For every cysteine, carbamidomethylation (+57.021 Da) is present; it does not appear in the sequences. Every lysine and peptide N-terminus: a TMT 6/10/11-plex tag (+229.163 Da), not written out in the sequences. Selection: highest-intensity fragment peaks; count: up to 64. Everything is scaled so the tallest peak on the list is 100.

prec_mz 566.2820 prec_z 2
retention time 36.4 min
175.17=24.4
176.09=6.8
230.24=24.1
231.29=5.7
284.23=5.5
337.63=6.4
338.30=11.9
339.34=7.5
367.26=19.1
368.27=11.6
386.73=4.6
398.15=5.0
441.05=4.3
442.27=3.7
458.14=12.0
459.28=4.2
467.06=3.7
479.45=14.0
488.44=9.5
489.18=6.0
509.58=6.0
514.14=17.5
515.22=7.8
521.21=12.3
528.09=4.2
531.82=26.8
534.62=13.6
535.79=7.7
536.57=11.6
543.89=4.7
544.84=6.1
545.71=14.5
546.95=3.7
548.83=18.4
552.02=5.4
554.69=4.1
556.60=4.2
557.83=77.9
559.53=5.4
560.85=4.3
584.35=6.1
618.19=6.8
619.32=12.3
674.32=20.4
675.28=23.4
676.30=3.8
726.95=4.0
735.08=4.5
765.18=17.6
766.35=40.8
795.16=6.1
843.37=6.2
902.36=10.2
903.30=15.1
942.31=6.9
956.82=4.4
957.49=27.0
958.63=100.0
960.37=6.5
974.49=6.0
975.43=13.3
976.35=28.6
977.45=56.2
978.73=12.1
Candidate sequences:
#1 HFCPADR: 80%
Observed mass: 1130.549 Da
Annotation:
175.17=24.4 (y1)
176.09=6.8 (?)
230.24=24.1 (?)
231.29=5.7 (?)
284.23=5.5 (?)
337.63=6.4 (?)
338.30=11.9 (?)
339.34=7.5 (?)
367.26=19.1 (b1)
368.27=11.6 (?)
386.73=4.6 (?)
398.15=5.0 (?)
441.05=4.3 (?)
442.27=3.7 (?)
458.14=12.0 (y4)
459.28=4.2 (y4+i)
467.06=3.7 (?)
479.45=14.0 (b6²⁺)
488.44=9.5 (?)
489.18=6.0 (?)
509.58=6.0 (?)
514.14=17.5 (b2)
515.22=7.8 (b2+i)
521.21=12.3 (?)
528.09=4.2 (?)
531.82=26.8 (?)
534.62=13.6 (?)
535.79=7.7 (?)
536.57=11.6 (?)
543.89=4.7 (?)
544.84=6.1 (?)
545.71=14.5 (?)
546.95=3.7 (?)
548.83=18.4 (?)
552.02=5.4 (?)
554.69=4.1 (?)
556.60=4.2 (?)
557.83=77.9 (?)
559.53=5.4 (?)
560.85=4.3 (?)
584.35=6.1 (?)
618.19=6.8 (y5)
619.32=12.3 (?)
674.32=20.4 (b3)
675.28=23.4 (?)
676.30=3.8 (?)
726.95=4.0 (?)
735.08=4.5 (?)
765.18=17.6 (y6)
766.35=40.8 (?)
795.16=6.1 (?)
843.37=6.2 (?)
902.36=10.2 (?)
903.30=15.1 (?)
942.31=6.9 (?)
956.82=4.4 (?)
957.49=27.0 (b6)
958.63=100.0 (?)
960.37=6.5 (?)
974.49=6.0 (?)
975.43=13.3 (?)
976.35=28.6 (?)
977.45=56.2 (?)
978.73=12.1 (?)

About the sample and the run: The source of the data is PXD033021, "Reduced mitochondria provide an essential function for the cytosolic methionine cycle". Organism(s): Paratrimastix pyriformis. Conditions of this sample: material: cells; tmt channels: differential centrifugation subcellular fractions (LOPIT). enzyme=trypsin. The spectra come from Orbitrap Fusion, and fragmentation was by CID. Fragment masses are of low resolution, good to about 0.5 m/z.